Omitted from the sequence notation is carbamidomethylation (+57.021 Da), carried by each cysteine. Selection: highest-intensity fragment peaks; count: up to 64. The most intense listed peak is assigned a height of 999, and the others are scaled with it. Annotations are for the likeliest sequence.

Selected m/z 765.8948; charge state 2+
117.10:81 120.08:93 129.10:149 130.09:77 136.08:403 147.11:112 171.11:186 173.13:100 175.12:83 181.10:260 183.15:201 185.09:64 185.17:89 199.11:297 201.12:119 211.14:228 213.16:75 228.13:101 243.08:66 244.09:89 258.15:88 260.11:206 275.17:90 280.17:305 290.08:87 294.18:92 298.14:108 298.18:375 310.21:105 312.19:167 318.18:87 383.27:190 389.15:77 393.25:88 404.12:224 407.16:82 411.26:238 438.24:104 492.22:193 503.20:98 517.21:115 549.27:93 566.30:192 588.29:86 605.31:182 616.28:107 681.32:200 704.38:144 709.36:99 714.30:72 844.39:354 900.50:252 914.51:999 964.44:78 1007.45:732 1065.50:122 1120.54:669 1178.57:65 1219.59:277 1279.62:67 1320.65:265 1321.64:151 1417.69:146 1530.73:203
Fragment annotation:
* 147.11 = y(1) +K
* 275.17 = y(2) +Q
* 438.24 = y(3) +Y
* 566.30 = y(4) +Q
* 681.32 = y(5) +D
* 844.39 = y(6) +Y
* 1007.45 = y(7) +Y
* 1120.54 = y(8) +L
* 1219.59 = y(9) +V
* 1320.65 = y(10) +T
* 1417.69 = y(11) +P
* 709.36 = y(11)(2+)
* 211.14 = b(2) +IP
* 312.19 = b(3) +T
* 411.26 = b(4) +V
* 129.10 = y(1)-18
* 130.09 = y(1)-17
* 258.15 = y(2)-17
* 549.27 = y(4)-17
* 294.18 = b(3)-18
* 393.25 = b(4)-18
* 183.15 = a(2)
* 383.27 = a(4)
* 171.11 = int. PT-28
* 173.13 = int. TV-28
* 181.10 = int. PT-18
* 185.17 = int. VL-28
* 199.11 = int. PT
* 201.12 = int. TV
* 213.16 = int. VL
* 244.09 = int. DQ
* 280.17 = int. PTV-18
* 298.18 = int. PTV
* 407.16 = int. YDQ
* 136.08 = imm Y
Top hit: IPTVLYYDQYQK
Reliability: 99%
Alternatives: none close
Modified residues: none
Chemical formula: C73H107N15O21
Calculated monoisotopic mass: 1529.7766 Da
Mass error: -1.0 ppm
Protein match: Uncharacterized protein (SMACR_01267, A0A8S9A063)
Taxon: Sordaria macrospora
Measured neutral mass: 1529.775 Da
Order not shown by the fragments: none

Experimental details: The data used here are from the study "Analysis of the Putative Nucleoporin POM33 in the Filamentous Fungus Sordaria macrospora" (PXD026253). Biological source: Sordaria macrospora. The sample: material: mycelium; medium: biomalt maize medium (BMM), liquid; time: 3 days growth; extract: anti-TagRFP-T pulldown, in-gel tryptic digest. The protease here was trypsin. The instrument in this experiment was Q Exactive HF. Fragment peaks have been charge-reduced to 1+ wherever their charge could be determined.